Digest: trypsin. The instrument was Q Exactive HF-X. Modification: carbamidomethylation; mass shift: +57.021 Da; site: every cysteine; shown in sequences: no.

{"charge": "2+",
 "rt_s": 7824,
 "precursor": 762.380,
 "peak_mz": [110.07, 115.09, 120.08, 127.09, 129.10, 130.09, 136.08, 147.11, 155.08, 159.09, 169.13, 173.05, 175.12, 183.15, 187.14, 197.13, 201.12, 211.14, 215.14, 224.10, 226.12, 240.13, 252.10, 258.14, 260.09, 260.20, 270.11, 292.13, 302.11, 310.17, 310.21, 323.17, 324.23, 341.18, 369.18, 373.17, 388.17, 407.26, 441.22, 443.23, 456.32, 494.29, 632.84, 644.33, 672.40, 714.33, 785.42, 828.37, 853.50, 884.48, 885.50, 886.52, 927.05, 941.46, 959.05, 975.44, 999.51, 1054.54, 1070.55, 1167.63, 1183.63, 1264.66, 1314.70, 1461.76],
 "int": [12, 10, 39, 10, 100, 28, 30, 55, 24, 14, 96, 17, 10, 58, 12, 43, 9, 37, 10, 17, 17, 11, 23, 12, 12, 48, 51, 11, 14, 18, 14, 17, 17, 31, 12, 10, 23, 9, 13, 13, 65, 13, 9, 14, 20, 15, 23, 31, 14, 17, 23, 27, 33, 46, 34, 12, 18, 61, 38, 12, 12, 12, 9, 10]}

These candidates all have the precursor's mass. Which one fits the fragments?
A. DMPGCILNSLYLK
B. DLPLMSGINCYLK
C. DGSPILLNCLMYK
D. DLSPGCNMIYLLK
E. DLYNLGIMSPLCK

C

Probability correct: 99%
What each peak is:
- y1-H2O, 129.10
- y8, 1054.54
- y1, 147.11
- y7, 941.46
- y6, 828.37
- immonium Y, 136.08
- y1-NH3, 130.09
- int(LNC), 388.17
- y2, 310.17
- b2, 173.05
- int(PIL), 324.23
- y5, 714.33
- y3, 441.22
- y10, 1264.66
- b3, 260.09
- y9, 1167.63
- y10++, 632.84
Probably co-isolated: KEDWLTSDKLADVYQSFIK, charge 3, m/z 762.73; its peaks: b2 258.14, y2 260.20, b3 373.17, y3 407.26, y4 494.29, y6 785.42, y7 884.48, b8 975.44, y8 999.51, y9 1070.55, y10 1183.63